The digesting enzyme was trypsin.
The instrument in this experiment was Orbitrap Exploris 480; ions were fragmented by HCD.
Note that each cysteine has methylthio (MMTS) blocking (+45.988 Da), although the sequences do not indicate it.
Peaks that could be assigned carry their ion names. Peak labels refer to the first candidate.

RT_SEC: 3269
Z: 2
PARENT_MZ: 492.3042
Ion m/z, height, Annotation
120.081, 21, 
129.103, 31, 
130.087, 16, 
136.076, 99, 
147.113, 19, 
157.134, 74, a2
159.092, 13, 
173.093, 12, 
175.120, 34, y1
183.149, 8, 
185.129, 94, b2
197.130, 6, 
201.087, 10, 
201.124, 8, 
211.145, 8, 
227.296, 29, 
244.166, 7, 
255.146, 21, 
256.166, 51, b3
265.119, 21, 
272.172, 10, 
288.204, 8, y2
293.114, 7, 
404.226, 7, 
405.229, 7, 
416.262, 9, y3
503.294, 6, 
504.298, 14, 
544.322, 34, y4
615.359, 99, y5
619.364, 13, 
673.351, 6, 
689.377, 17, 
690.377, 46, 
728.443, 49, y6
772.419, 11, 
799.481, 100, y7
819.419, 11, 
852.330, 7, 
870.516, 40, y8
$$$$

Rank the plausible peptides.
1. LAALAQQLR (prob. 0.99)

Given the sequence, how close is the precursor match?
m/z (calc) = 492.3035; error = +1.5 ppm.

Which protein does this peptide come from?
Nudix hydrolase 15, mitochondrial (NUDT15, Q8GYB1), residues 43 to 51 (not unique: other genes encoding it, 4).

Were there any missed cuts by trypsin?
No missed cleavages.